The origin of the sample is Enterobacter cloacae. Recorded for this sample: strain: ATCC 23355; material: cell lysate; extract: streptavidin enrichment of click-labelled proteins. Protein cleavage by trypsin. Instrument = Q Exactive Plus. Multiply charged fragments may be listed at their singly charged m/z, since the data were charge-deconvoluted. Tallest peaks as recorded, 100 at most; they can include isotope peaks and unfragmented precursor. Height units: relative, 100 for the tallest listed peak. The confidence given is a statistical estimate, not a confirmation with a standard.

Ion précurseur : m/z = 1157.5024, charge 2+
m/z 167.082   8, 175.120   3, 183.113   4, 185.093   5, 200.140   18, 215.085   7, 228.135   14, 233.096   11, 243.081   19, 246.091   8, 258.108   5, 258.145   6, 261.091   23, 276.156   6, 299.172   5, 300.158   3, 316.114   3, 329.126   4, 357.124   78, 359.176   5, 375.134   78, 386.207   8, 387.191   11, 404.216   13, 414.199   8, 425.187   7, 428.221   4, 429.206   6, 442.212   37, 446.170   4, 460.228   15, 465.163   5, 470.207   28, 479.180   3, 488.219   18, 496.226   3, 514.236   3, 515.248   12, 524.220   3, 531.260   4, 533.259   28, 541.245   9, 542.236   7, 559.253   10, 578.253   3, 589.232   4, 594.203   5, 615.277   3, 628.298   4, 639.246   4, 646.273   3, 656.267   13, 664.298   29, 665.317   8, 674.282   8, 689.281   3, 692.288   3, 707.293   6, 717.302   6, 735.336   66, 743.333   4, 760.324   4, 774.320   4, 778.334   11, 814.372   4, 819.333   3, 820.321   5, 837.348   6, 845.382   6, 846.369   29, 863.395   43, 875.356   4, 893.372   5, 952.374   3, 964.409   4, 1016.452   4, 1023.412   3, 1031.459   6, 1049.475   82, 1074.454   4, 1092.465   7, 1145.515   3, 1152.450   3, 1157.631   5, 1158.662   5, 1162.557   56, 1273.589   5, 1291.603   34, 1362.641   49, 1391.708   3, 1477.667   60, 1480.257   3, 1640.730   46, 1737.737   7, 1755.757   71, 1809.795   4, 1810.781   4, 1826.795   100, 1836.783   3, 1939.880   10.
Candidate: EMNIADYDAELWQAMEQEK
Chance of being right: 99%
Competing matches: none
Monoisotopic mass: 2312.9929 Da
Precursor mass error: -1.2 ppm
Share of listed intensity explained: 82%
Backbone bonds with an ion: 16 of 18
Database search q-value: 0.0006
Matched peaks:
276.156: y(2)
404.216: y(3)
533.259: y(4)
664.298: y(5)
735.336: y(6)
863.395: y(7)
1049.475: y(8)
1162.557: y(9)
1291.603: y(10)
1362.641: y(11)
1477.667: y(12)
1640.730: y(13)
1755.757: y(14)
1826.795: y(15)
1939.880: y(16)
261.091: b(2)
375.134: b(3)
488.219: b(4)
559.253: b(5)
674.282: b(6)
837.348: b(7)
952.374: b(8)
1023.412: b(9)
1152.450: b(10)
258.145: y(2)-H2O
386.207: y(3)-H2O
387.191: y(3)-NH3
515.248: y(4)-H2O
845.382: y(7)-H2O
846.369: y(7)-NH3
1031.459: y(8)-H2O
1273.589: y(10)-H2O
1737.737: y(14)-H2O
243.081: b(2)-H2O
357.124: b(3)-H2O
470.207: b(4)-H2O
541.245: b(5)-H2O
656.267: b(6)-H2O
819.333: b(7)-H2O
820.321: b(7)-NH3
233.096: a(2)
531.260: a(5)
200.140: int(NI-CO)
228.135: int(NI)
246.091: int(MN)
258.108: int(EQ)
299.172: int(NIA)
300.158: int(IAD)
316.114: int(DAE)
359.176: int(MNI)
414.199: int(NIAD)
465.163: int(ADYD)
479.180: int(YDAE)